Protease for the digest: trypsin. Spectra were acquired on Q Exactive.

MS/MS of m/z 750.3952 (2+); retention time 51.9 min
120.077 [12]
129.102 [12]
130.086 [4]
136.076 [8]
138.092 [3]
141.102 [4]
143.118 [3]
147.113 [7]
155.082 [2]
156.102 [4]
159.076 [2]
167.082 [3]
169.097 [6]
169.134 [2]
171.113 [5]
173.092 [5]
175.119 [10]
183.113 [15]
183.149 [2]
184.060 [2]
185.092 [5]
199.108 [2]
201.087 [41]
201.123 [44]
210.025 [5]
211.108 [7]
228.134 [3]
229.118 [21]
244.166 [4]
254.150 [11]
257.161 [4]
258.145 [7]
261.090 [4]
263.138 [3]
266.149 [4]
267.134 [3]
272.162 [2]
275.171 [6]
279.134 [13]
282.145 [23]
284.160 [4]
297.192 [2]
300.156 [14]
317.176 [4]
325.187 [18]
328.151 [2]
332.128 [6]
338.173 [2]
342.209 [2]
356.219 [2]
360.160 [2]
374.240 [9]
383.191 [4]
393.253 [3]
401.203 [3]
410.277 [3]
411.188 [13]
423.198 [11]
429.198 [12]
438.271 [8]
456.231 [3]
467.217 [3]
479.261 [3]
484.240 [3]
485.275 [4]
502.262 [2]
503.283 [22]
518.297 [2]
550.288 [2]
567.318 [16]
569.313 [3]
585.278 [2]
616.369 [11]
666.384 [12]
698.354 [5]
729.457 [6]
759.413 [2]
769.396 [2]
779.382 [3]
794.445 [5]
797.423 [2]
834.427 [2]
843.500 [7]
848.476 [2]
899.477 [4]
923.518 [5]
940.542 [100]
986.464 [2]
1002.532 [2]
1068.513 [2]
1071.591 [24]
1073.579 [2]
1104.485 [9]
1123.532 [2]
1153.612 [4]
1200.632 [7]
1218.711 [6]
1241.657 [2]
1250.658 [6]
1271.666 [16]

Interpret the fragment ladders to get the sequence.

For precursor m/z 750.3952 and charge 2+: neutral mass 1498.776 Da.

y series, C-terminal end first, starting from the mass of water plus a proton (19.018):
y1 147.113: +128.095 = K
y2 275.171: +128.058 = Q
y3 374.240: +99.069 = V
y4 503.283: +129.043 = E
y5 616.369: +113.086 = L/I
y6 729.457: +113.088 = L/I
y7 843.500: +114.043 = N
y8 940.542: +97.042 = P
y9 1071.591: +131.049 = M
y10 1200.632: +129.041 = E
y11 1271.666: +71.034 = A
From the final y ion to the full peptide (MH+): 228.12 = possibly D + L/I, or E + V

We read the b series from the N-terminus, starting from a proton (1.007):
b2 229.118: +228.111 = possibly D + L/I, or E + V, or M + P
b3 300.156: +71.038 = A
b4 429.198: +129.042 = E

These steps get as far as [228.111]AEMPNLLEVQK, leaving the gaps open. Any L could be I.

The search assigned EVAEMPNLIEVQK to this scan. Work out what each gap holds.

EV accounts for the 228.111 gap (calc. 228.111).
Total: 1498.770 Da calculated, 1498.776 Da from the precursor.

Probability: 99%
Assigned peaks:
mz,ion
940.542,y8
201.123,a2
201.087,AE internal
1071.591,y9
282.145,b3-H2O
503.283,y4
229.118,b2
325.187,PNL internal
1271.666,y11
567.318,PNLIE internal
300.156,b3
411.188,b4-H2O
129.102,y1-H2O
666.384,PNLIEV internal
429.198,b4
616.369,y5
374.240,y3
438.271,PNLI internal
147.113,y1
211.108,b2-H2O
1200.632,y10
843.500,y7
258.145,y2-NH3
332.128,AEM internal
275.171,y2
729.457,y6
173.092,AE-CO internal
923.518,y8-NH3
171.113,VA internal
261.090,EM internal
130.086,y1-NH3
257.161,y2-H2O
485.275,y4-H2O
228.134,NL internal
401.203,a4
143.118,VA-CO internal
456.231,MPNL internal
272.162,a3
356.219,y6-H2O++